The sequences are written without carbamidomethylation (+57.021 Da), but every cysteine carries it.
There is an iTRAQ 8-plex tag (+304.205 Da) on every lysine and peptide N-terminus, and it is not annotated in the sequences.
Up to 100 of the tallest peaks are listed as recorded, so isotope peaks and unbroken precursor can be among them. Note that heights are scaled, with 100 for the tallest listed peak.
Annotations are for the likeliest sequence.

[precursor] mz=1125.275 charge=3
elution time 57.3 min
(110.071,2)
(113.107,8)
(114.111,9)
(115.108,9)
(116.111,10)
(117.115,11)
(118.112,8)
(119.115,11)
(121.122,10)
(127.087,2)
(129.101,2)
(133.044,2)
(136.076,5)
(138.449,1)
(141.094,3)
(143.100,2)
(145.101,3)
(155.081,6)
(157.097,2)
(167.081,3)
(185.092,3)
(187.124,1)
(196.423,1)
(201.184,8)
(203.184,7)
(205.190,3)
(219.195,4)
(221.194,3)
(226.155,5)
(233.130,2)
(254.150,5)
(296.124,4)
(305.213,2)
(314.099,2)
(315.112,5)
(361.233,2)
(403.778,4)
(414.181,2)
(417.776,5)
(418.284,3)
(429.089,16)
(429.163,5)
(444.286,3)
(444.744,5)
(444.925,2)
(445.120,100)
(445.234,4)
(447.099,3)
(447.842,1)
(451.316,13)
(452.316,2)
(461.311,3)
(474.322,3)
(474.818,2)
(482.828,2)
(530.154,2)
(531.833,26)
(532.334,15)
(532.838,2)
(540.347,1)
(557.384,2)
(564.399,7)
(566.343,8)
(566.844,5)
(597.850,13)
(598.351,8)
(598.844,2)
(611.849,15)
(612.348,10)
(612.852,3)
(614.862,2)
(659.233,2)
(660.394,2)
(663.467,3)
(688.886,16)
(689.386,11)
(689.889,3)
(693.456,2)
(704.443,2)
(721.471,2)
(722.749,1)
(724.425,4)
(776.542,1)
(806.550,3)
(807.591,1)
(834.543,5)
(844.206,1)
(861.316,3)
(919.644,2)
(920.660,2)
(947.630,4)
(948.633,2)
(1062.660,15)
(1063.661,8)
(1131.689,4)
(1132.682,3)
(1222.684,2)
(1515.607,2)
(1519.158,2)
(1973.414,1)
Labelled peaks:
m/z 451.316: y1 +K
m/z 564.399: y2 +L
m/z 663.467: y3 +V
m/z 776.542: y4 +I
m/z 461.311: b1 +R
m/z 721.471: b3 +IF
m/z 361.233: b3 2+
m/z 834.543: b4 +L
m/z 417.776: b4 2+
m/z 947.630: b5 +I
m/z 474.322: b5 2+
m/z 1062.660: b6 +D
m/z 531.833: b6 2+
m/z 1222.684: b7 +C
m/z 611.849: b7 2+
m/z 688.886: b9 2+ +PG
m/z 704.443: b3-NH3
m/z 693.456: a3
m/z 806.550: a4
m/z 919.644: a5
m/z 254.150: internal PGV
m/z 315.112: internal CPG
m/z 414.181: internal CPGV
m/z 429.163: internal PSED
m/z 133.044: immonium C(cam)
m/z 136.076: immonium Y
m/z 305.213: tag ion
m/z 113.107: reporter ion
m/z 114.111: reporter ion
m/z 115.108: reporter ion
m/z 116.111: reporter ion
m/z 117.115: reporter ion
m/z 118.112: reporter ion
m/z 119.115: reporter ion
m/z 121.122: reporter ion
m/z 418.284: b4 2+ iso1
m/z 452.316: y1 iso1
m/z 474.818: b5 2+ iso1
m/z 532.334: b6 2+ iso1
m/z 532.838: b6 2+ iso2
m/z 612.348: b7 2+ iso1
m/z 612.852: b7 2+ iso2
m/z 689.386: b9 2+ iso1
m/z 689.889: b9 2+ iso2
m/z 920.660: a5 iso1
m/z 948.633: b5 iso1
m/z 1063.661: b6 iso1
Call: RIFLIDCPGVVYPSEDSETDIVLK
Estimated confidence: 99%
Explained intensity: 51%
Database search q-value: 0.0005
Source protein: Nucleolar GTP-binding protein 2 (Gnl2, F7ENI9)
Position in protein: 356-379
Measured neutral mass: 3372.803 Da

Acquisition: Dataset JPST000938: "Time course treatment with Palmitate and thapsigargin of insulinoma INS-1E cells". Organism of origin: Rattus rattus. The sample: material: INS-1E insulinoma cells; strain: INS-1E. The proteins underwent trypsin digestion. Spectra were acquired by HCD fragmentation; the instrument was LTQ Orbitrap Velos.